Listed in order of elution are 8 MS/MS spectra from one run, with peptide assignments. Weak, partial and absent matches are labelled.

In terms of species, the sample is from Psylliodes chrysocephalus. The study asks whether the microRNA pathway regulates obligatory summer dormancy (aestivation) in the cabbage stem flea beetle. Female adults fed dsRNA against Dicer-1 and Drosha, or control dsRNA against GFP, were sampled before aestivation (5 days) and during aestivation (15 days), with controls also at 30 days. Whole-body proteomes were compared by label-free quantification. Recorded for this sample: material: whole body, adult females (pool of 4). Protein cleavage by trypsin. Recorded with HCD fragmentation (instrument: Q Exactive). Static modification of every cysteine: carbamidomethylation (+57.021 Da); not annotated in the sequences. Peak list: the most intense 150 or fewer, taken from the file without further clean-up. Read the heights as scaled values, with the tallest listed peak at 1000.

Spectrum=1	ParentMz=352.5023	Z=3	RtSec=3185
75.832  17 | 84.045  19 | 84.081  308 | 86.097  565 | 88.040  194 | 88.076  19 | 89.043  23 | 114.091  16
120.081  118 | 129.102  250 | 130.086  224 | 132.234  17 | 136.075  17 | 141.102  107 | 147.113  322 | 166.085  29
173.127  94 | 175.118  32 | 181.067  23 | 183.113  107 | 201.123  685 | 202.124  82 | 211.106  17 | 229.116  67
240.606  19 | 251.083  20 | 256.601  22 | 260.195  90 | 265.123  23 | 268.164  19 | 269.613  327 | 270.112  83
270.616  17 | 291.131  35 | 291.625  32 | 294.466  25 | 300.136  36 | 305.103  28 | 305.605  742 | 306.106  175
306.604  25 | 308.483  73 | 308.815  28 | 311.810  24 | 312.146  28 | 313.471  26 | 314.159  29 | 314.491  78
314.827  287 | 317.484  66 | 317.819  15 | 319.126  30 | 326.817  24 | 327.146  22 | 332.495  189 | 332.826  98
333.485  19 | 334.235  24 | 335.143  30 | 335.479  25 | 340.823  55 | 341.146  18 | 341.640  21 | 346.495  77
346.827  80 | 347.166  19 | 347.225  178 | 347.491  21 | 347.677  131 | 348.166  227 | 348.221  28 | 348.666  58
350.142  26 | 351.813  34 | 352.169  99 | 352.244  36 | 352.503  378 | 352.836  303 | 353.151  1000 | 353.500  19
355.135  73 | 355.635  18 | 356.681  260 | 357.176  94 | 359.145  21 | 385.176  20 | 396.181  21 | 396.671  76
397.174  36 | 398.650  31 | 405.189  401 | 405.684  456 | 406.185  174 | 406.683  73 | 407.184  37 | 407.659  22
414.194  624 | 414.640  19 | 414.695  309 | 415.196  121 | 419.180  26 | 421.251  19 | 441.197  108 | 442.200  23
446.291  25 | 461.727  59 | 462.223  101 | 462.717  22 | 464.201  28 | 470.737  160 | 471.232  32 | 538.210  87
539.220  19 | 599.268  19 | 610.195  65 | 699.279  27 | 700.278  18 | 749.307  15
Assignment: DLDLDVSIK with a calcium ion in place of two protons (+37.947 Da) (unlocalised)
Confidence: fairly confident
Organism: Psylliodes chrysocephalus
Matched peaks: y1+ = 147.113; y2+ = 260.195; y3+ = 347.225; y4+ = 446.291; y5+ = 599.268; y5++ = 300.136; y6++ = 356.681; y7++ = 414.194; y8++ = 470.737; y8+++ = 314.159; b2+ = 229.116; b5+ = 610.195; y1-H2O+ = 129.102; y1-NH3+ = 130.086; y5-H2O++ = 291.131; y5-NH3++ = 291.625; y6-H2O++ = 347.677; y6-NH3++ = 348.166; y7-H2O++ = 405.189; y7-NH3++ = 405.684; y8-H2O++ = 461.727; y8-NH3++ = 462.223; b2-H2O+ = 211.106; a1+ = 88.040; a2+ = 201.123; p-H2O+++ = 346.495; p-NH3+++ = 346.827; K-NH3 immonium = 84.081; L/I immonium = 86.097; a1+ M+1 = 89.043; a2+ M+1 = 202.124; y6-NH3++ M+1 = 348.666; y7-NH3++ M+1 = 406.185; y7-NH3++ M+2 = 406.683; y7-NH3++ M+3 = 407.184; y7++ M+1 = 414.695; y7++ M+2 = 415.196

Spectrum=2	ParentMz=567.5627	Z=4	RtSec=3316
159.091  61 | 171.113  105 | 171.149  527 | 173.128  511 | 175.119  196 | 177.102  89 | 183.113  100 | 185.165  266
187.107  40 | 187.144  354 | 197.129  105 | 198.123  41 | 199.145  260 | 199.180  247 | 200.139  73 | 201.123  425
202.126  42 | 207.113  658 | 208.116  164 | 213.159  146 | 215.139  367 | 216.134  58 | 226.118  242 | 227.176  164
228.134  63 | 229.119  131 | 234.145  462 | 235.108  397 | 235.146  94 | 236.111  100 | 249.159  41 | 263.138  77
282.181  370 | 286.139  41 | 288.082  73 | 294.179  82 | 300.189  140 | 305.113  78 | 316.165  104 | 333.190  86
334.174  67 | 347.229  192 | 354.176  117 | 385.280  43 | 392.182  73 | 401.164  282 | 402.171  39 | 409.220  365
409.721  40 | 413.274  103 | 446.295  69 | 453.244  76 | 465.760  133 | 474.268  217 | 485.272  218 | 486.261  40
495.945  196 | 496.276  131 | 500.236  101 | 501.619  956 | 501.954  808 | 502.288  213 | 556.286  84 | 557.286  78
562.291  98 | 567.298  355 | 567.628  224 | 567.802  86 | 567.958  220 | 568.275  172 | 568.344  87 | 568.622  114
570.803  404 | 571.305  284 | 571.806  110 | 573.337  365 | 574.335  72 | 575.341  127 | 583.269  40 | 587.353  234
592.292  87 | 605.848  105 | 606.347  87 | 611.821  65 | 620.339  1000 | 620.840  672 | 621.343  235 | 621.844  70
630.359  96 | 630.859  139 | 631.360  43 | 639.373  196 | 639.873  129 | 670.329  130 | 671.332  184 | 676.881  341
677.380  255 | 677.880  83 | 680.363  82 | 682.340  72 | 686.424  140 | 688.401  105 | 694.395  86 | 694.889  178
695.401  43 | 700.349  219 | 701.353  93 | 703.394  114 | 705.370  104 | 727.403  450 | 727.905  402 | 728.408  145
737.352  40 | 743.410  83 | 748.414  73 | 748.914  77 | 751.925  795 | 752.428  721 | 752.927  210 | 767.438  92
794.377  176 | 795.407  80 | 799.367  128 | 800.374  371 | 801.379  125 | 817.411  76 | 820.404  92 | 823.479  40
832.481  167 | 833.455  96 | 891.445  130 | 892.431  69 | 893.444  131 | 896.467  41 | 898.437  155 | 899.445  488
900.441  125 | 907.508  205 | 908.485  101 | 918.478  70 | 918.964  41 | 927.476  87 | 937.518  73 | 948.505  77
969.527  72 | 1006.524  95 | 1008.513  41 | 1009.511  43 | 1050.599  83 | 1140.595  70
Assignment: VTVIGDDITIVGNHGSEIVISK at M+1
Confidence: confident
Formula: C99H168N26O34
Calculated mass: 2265.2216 Da
Share of listed intensity explained: 34%
Organism: Psylliodes chrysocephalus
Matched peaks: y2+ = 234.145; y3+ = 347.229; y4+ = 446.295; y8+ = 832.481; y9+ = 969.527; y9++ = 485.272; y11+ = 1140.595; y11++ = 570.803; y12++ = 620.339; y13++ = 676.881; y14++ = 727.403; y18++ = 927.476; b2+ = 201.123; b3+ = 300.189; b4+ = 413.274; b7+ = 700.349; y2-H2O+ = 216.134; y4-NH3++ = 215.139; y11-NH3++ = 562.291; y12-NH3++ = 611.821; y18-H2O++ = 918.478; y18-NH3++ = 918.964; b2-H2O+ = 183.113; b3-H2O+ = 282.181; b7-H2O+ = 682.340; b9-H2O+ = 896.467; a2+ = 173.128; a4+ = 385.280; int. IGD = 286.139; int. GDD = 288.082; int. IGDD = 401.164; b2+ M+1 = 202.126; y2+ M+1 = 235.146; int. IGDD M+1 = 402.171; y11++ M+1 = 571.305; y11++ M+2 = 571.806; y12++ M+1 = 620.840; y12++ M+2 = 621.343; y12++ M+3 = 621.844; y13++ M+1 = 677.380; y13++ M+2 = 677.880; b7+ M+1 = 701.353; y14++ M+1 = 727.905; y14++ M+2 = 728.408

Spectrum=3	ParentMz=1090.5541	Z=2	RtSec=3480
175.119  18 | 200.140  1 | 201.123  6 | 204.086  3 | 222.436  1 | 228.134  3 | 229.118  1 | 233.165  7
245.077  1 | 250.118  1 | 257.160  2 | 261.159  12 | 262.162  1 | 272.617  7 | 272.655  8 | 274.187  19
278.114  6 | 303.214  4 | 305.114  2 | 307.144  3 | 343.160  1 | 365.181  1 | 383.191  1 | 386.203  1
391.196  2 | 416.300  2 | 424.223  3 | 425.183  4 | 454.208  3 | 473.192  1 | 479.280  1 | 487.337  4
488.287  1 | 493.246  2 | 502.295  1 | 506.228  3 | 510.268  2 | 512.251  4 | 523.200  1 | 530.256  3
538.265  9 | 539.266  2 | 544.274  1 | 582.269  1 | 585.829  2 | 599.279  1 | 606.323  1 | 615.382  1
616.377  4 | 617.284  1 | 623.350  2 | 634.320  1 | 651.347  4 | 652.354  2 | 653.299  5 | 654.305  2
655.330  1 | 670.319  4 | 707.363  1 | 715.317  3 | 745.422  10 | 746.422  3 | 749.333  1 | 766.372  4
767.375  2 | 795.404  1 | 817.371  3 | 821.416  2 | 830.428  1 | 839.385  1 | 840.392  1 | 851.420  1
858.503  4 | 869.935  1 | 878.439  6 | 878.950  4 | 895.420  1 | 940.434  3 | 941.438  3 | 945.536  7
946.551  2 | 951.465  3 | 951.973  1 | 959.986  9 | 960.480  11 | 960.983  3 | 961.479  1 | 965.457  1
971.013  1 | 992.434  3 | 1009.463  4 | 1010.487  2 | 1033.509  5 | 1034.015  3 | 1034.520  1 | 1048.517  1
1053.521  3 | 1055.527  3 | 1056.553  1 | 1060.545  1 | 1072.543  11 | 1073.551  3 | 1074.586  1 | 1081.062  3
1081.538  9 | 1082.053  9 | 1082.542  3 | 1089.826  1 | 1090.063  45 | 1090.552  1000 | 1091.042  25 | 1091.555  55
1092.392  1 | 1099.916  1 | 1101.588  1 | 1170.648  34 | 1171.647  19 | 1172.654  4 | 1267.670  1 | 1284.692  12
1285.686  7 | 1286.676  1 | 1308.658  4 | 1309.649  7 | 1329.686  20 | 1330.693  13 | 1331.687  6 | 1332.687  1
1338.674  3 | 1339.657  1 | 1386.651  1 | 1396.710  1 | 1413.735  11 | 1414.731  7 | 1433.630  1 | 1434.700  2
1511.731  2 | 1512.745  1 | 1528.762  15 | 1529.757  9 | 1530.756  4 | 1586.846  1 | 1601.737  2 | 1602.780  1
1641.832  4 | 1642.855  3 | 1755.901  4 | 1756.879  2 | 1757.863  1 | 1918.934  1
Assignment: IFYNLDENPQSIEEALKR at M+1
Confidence: confident
Formula: C97H151N25O32
Calculated mass: 2178.0957 Da
Share of listed intensity explained: 20%
Organism: Psylliodes chrysocephalus
Matched peaks: y1+ = 175.119; y2+ = 303.214; y3+ = 416.300; y4+ = 487.337; y5+ = 616.377; y6+ = 745.422; y7+ = 858.503; y8+ = 945.536; y10+ = 1170.648; y10++ = 585.829; y11+ = 1284.692; y12+ = 1413.735; y12++ = 707.363; y13+ = 1528.762; y14+ = 1641.832; y14++ = 821.416; y15+ = 1755.901; y15++ = 878.439; y16+ = 1918.934; y16++ = 959.986; y17++ = 1033.509; b2+ = 261.159; b3+ = 424.223; b4+ = 538.265; b5+ = 651.347; b6+ = 766.372; b7+ = 895.420; b8+ = 1009.463; b12+ = 1434.700; y11-NH3+ = 1267.670; y12-NH3+ = 1396.710; y13-NH3+ = 1511.731; y15-NH3++ = 869.935; y16-NH3++ = 951.465; b5-NH3+ = 634.320; b8-NH3+ = 992.434; a2+ = 233.165; a4+ = 510.268; p-H2O++ = 1081.062; p-NH3++ = 1081.538; int. NL-CO = 200.140; int. SI = 201.123; int. NL = 228.134; int. LD = 229.118; int. DE = 245.077; int. YN-CO = 250.118; int. YN = 278.114; int. NLD = 343.160; int. YNL = 391.196; int. FYN = 425.183; int. YNLD = 506.228; b2+ M+1 = 262.162; b4+ M+1 = 539.266; b5+ M+1 = 652.354; y6+ M+1 = 746.422; b6+ M+1 = 767.375; y16-NH3++ M+1 = 951.973; y16++ M+1 = 960.480; y16++ M+2 = 960.983; y16++ M+3 = 961.479; y17++ M+1 = 1034.015; y17++ M+2 = 1034.520; y10+ M+1 = 1171.647; y10+ M+2 = 1172.654; y11+ M+1 = 1285.686; y12+ M+1 = 1414.731; y13-NH3+ M+1 = 1512.745; y13+ M+1 = 1529.757; y13+ M+2 = 1530.756

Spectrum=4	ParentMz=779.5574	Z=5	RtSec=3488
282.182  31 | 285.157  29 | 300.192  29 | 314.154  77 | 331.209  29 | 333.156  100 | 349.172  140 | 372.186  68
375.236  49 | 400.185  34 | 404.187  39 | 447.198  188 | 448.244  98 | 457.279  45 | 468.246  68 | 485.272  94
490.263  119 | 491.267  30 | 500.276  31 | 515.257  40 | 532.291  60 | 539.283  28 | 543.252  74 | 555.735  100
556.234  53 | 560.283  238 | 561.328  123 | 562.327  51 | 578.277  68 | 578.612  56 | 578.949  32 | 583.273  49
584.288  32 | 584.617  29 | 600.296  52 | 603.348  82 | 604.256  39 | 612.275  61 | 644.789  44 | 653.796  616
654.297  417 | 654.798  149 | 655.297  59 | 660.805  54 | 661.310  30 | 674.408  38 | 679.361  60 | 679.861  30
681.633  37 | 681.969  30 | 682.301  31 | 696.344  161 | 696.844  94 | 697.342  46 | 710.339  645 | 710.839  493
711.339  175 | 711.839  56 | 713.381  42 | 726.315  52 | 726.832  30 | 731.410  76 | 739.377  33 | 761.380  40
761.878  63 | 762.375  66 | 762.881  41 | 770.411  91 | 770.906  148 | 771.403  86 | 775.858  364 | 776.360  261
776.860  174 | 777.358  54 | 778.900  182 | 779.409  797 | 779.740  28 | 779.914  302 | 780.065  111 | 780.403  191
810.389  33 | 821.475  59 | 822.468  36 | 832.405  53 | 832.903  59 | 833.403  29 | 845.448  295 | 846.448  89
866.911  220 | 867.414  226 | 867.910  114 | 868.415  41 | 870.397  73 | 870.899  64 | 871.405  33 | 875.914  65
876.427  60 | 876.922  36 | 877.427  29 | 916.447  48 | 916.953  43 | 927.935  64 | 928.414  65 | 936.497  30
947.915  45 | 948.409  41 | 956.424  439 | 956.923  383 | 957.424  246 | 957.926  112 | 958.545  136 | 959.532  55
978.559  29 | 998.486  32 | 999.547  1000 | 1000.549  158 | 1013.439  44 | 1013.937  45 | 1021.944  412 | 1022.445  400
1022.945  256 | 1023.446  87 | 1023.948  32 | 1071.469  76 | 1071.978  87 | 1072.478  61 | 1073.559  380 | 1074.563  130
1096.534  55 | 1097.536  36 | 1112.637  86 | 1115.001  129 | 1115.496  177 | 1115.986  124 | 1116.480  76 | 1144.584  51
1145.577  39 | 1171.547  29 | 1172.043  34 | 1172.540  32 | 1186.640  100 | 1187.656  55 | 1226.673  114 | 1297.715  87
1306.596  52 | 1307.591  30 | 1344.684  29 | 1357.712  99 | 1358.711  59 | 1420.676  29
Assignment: VPHTTHCLSTGDIMISVMGDNDDNGKCDFILVDSK at M+2
Confidence: fairly confident
Formula: C162H259N45O58S4
Calculated mass: 3890.7583 Da
Share of listed intensity explained: 50%
Organism: Psylliodes chrysocephalus
Matched peaks: y3+ = 349.172; y4+ = 448.244; y5+ = 561.328; y6+ = 674.408; y7+ = 821.475; y8+ = 936.497; y9+ = 1096.534; y15++ = 870.397; y17++ = 956.424; y18++ = 1021.944; y18+++ = 681.633; y19++ = 1071.469; y20++ = 1115.001; y21++ = 1171.547; b12+ = 1306.596; b12++ = 653.796; b13++ = 710.339; b14++ = 775.858; b15++ = 832.405; b16++ = 875.914; b16+++ = 584.288; y17-NH3++ = 947.915; y18-NH3++ = 1013.439; b12-H2O++ = 644.789; b16-H2O++ = 866.911; b17-H2O++ = 916.447; int. ISV-H2O = 282.182; int. ISV = 300.192; y5+ M+1 = 562.327; b16+++ M+1 = 584.617; b12++ M+1 = 654.297; b12++ M+2 = 654.798; b12++ M+3 = 655.297; y18+++ M+1 = 681.969; y18+++ M+2 = 682.301; b13++ M+1 = 710.839; b13++ M+2 = 711.339; b13++ M+3 = 711.839; b14++ M+1 = 776.360; b14++ M+2 = 776.860; b14++ M+3 = 777.358; b15++ M+1 = 832.903; b15++ M+2 = 833.403; b16-H2O++ M+1 = 867.414; b16-H2O++ M+2 = 867.910; b16-H2O++ M+3 = 868.415; y15++ M+1 = 870.899; y15++ M+2 = 871.405; b17-H2O++ M+1 = 916.953; y17-NH3++ M+1 = 948.409; y17++ M+1 = 956.923; y17++ M+2 = 957.424; y17++ M+3 = 957.926; y18-NH3++ M+1 = 1013.937; y18++ M+1 = 1022.445; y18++ M+2 = 1022.945; y18++ M+3 = 1023.446; y19++ M+1 = 1071.978; y19++ M+2 = 1072.478; y9+ M+1 = 1097.536; y20++ M+1 = 1115.496; y21++ M+1 = 1172.043; y21++ M+2 = 1172.540; b12+ M+1 = 1307.591

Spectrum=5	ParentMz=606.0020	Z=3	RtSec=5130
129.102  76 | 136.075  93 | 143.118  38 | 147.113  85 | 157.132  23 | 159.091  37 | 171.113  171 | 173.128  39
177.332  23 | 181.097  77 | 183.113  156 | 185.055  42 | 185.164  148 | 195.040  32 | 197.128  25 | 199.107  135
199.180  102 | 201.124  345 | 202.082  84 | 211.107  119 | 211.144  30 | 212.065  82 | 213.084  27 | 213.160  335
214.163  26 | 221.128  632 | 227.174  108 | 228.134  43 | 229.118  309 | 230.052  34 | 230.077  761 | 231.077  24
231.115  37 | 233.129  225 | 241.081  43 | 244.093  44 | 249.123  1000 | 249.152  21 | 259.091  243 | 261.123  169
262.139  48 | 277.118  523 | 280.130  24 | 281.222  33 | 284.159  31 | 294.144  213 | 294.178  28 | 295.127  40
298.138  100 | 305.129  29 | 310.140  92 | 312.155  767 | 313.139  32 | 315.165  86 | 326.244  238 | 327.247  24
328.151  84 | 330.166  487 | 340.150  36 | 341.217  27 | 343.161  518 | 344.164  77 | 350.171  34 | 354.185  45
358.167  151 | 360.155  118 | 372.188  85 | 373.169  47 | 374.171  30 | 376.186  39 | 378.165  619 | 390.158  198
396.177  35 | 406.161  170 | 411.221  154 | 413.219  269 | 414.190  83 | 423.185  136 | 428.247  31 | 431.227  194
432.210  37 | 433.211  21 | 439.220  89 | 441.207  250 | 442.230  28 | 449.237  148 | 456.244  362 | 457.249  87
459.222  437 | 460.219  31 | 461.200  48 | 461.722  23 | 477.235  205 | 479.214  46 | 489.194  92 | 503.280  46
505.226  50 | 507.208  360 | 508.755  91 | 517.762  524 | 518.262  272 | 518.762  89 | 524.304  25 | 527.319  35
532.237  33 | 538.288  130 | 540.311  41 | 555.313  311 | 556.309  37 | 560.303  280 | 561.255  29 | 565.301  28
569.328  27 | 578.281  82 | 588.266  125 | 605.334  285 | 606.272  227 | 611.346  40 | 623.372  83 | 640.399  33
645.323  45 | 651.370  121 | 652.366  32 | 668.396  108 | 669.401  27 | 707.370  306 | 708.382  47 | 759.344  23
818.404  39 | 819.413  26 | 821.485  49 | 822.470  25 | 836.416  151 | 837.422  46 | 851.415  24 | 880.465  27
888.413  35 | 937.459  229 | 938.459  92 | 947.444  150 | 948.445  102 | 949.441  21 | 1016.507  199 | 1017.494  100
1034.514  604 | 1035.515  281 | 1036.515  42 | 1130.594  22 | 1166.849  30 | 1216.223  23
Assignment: DNLLVLIPTEFGIQDK at M+1
Confidence: confident
Formula: C83H135N19O26
Calculated mass: 1813.9826 Da
Share of listed intensity explained: 40%
Organism: Psylliodes chrysocephalus
Matched peaks: y1+ = 147.113; y2+ = 262.139; y4+ = 503.280; y5+ = 560.303; y6+ = 707.370; y6++ = 354.185; y7+ = 836.416; y8+ = 937.459; y9+ = 1034.514; y9++ = 517.762; b2+ = 230.077; b3+ = 343.161; b4+ = 456.244; b5+ = 555.313; b6+ = 668.396; y1-H2O+ = 129.102; y3-H2O+ = 372.188; y3-NH3+ = 373.169; y7-H2O+ = 818.404; y9-H2O+ = 1016.507; y9-NH3+ = 1017.494; y9-H2O++ = 508.755; y10-H2O++ = 565.301; b2-H2O+ = 212.065; b4-NH3+ = 439.220; b5-NH3+ = 538.288; b6-NH3+ = 651.370; a2+ = 202.082; a3+ = 315.165; a4+ = 428.247; a5+ = 527.319; a6+ = 640.399; int. PTE-H2O = 310.140; int. LLV = 326.244; int. PTE = 328.151; int. NLL = 341.217; int. TEF-H2O = 360.155; int. TEF = 378.165; int. PTEFG = 532.237; int. PTEFGI = 645.323; int. LLV M+1 = 327.247; b3+ M+1 = 344.164; b4+ M+1 = 457.249; y9++ M+1 = 518.262; y9++ M+2 = 518.762; b6+ M+1 = 669.401; y7-H2O+ M+1 = 819.413; y7+ M+1 = 837.422; y8+ M+1 = 938.459; y9+ M+1 = 1035.515; y9+ M+2 = 1036.515

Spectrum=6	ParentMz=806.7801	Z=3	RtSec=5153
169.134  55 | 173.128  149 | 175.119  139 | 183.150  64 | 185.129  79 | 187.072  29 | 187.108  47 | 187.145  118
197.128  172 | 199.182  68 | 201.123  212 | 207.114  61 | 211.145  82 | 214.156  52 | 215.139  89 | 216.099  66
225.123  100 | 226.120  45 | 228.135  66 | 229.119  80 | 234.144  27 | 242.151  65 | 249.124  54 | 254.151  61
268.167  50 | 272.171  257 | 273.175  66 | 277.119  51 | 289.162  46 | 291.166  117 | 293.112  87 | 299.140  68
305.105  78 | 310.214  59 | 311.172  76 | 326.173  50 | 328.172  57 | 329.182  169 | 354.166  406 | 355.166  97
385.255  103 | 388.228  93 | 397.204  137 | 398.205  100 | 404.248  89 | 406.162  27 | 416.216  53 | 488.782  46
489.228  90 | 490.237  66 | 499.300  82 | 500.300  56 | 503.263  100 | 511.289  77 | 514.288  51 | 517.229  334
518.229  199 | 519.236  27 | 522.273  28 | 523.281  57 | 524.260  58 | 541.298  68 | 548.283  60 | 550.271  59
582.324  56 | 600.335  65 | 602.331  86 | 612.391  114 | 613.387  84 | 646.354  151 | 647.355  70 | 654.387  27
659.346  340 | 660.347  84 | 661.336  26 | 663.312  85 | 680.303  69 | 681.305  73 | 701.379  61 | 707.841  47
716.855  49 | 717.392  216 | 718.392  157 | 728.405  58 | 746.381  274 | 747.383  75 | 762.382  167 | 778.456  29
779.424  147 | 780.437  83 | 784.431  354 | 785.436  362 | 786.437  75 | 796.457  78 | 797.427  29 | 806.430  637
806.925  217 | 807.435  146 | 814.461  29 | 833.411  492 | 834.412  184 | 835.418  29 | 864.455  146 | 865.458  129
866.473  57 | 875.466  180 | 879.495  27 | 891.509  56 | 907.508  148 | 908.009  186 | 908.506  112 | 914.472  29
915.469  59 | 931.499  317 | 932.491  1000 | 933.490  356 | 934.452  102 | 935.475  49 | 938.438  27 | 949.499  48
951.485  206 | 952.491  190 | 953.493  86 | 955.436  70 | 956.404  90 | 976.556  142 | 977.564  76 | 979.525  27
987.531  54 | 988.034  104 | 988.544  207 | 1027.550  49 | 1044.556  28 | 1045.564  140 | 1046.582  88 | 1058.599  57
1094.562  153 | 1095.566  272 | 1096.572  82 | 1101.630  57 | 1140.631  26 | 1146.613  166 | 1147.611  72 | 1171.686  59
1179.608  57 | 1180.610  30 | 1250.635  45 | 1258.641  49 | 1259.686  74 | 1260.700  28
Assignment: TVQSLATLSGSILTIVSSGVDVNR at M+1
Confidence: confident
Formula: C103H181N29O37
Calculated mass: 2416.3173 Da
Share of listed intensity explained: 30%
Organism: Psylliodes chrysocephalus
Matched peaks: y1+ = 175.119; y2+ = 289.162; y3+ = 388.228; y4+ = 503.263; y5+ = 602.331; y6+ = 659.346; y7+ = 746.381; y8+ = 833.411; y9+ = 932.491; y10++ = 523.281; y11+ = 1146.613; y12+ = 1259.686; b2+ = 201.123; b3+ = 329.182; b4+ = 416.216; b6+ = 600.335; b7+ = 701.379; b8+ = 814.461; b11+ = 1045.564; y9-H2O+ = 914.472; y9-NH3+ = 915.469; y10-H2O++ = 514.288; b3-H2O+ = 311.172; b5-H2O+ = 511.289; b6-H2O+ = 582.324; b8-H2O+ = 796.457; b8-NH3+ = 797.427; b11-H2O+ = 1027.550; b12-H2O+ = 1140.631; a2+ = 173.128; y6+ M+1 = 660.347; y7+ M+1 = 747.383; y8+ M+1 = 834.412; y8+ M+2 = 835.418; y9+ M+1 = 933.490; y11+ M+1 = 1147.611

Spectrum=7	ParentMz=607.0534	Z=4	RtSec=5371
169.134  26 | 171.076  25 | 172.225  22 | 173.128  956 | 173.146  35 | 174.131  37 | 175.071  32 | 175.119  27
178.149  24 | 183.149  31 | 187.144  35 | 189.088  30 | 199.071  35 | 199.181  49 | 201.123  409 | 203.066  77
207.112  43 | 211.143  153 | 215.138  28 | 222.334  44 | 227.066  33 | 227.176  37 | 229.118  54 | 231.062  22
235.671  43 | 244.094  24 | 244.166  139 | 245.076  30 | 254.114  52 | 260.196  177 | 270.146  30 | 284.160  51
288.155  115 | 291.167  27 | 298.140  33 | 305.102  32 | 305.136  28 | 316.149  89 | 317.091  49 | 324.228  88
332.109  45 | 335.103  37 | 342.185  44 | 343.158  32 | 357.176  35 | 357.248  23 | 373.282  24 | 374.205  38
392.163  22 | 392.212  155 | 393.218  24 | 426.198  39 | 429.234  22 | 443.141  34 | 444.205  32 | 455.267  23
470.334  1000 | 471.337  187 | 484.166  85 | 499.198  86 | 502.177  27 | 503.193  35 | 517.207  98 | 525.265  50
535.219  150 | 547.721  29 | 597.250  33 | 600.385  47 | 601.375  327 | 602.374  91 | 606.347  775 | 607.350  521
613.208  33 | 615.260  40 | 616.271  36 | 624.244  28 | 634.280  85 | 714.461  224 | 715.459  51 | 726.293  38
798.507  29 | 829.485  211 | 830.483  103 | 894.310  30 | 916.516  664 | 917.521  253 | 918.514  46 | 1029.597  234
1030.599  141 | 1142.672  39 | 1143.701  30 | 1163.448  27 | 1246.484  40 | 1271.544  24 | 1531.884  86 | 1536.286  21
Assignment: SISSCVEDDTSTLLSDLMPLIK at M+1
Confidence: confident
Formula: C102H174N24O39S2
Calculated mass: 2423.1811 Da
Share of listed intensity explained: 68%
Organism: Psylliodes chrysocephalus
Matched peaks: y2+ = 260.196; y3+ = 373.282; y3++ = 187.144; y4+ = 470.334; y4++ = 235.671; y5+ = 601.375; y6+ = 714.461; y7+ = 829.485; y8+ = 916.516; y9+ = 1029.597; y10+ = 1142.672; b2+ = 201.123; b3+ = 288.155; b5+ = 535.219; b6+ = 634.280; b3-H2O+ = 270.146; b4-H2O+ = 357.176; b5-H2O+ = 517.207; b6-H2O+ = 616.271; b11-H2O+ = 1163.448; a2+ = 173.128; int. TS-H2O = 171.076; int. SS = 175.071; int. PL-CO = 183.149; int. TS = 189.088; int. LL-CO = 199.181; int. SD = 203.066; int. PL = 211.143; int. TL = 215.138; int. ED-H2O = 227.066; int. LL = 227.176; int. VE = 229.118; int. DD = 231.062; int. ED = 245.076; int. LSD-H2O = 298.140; int. LSD = 316.149; int. SSC-H2O = 317.091; int. PLI = 324.228; int. DDT = 332.109; int. SSC = 335.103; int. LMP = 342.185; int. LLSD = 429.234; int. LMPL = 455.267; a2+ M+1 = 174.131; y4+ M+1 = 471.337; y5+ M+1 = 602.374; y6+ M+1 = 715.459; y7+ M+1 = 830.483; y8+ M+1 = 917.521; y9+ M+1 = 1030.599

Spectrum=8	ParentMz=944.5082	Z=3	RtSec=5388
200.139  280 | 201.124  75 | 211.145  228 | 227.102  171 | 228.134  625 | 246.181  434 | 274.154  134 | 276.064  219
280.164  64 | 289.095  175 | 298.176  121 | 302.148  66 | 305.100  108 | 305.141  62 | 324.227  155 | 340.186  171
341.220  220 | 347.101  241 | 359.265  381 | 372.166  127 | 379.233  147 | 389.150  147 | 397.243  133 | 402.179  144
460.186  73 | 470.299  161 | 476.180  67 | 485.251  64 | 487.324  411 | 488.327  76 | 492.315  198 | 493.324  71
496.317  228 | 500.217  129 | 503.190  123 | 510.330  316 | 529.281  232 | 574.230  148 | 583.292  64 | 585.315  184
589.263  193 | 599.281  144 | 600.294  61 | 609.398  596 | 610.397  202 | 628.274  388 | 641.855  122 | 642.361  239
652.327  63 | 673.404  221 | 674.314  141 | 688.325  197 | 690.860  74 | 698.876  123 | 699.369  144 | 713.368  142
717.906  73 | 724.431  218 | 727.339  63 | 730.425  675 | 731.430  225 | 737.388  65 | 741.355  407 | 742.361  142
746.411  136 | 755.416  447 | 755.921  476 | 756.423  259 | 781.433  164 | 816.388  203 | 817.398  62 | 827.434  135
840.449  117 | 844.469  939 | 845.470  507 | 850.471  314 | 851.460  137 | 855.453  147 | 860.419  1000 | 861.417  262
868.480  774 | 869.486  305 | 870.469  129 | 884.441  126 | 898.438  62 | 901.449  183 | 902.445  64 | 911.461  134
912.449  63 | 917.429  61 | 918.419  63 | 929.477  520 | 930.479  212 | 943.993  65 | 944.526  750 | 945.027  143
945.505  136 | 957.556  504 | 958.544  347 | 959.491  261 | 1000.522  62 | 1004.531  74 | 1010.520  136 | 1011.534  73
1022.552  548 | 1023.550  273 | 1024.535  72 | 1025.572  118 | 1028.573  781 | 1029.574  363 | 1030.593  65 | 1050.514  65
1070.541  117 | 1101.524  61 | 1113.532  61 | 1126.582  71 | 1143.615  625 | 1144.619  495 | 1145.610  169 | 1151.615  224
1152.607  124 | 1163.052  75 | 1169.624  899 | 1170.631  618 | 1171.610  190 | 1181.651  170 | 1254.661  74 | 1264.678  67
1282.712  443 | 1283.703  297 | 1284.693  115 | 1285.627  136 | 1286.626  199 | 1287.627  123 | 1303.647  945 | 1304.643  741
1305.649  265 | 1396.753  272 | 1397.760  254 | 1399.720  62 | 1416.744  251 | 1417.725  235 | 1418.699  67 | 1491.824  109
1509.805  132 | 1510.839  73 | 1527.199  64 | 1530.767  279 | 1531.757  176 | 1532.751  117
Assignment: VNPLPLLGREQEIDLFM[+15.9949]TLFSRAR
Confidence: doubtful
Competing matches: LLPPKPDYNMNLIITATLFSEN[+0.9840]GIR, doubtful
Matched peaks, taking the likeliest candidate: b13++ = 730.425; b15++ = 844.469; y9-H2O+ = 1126.582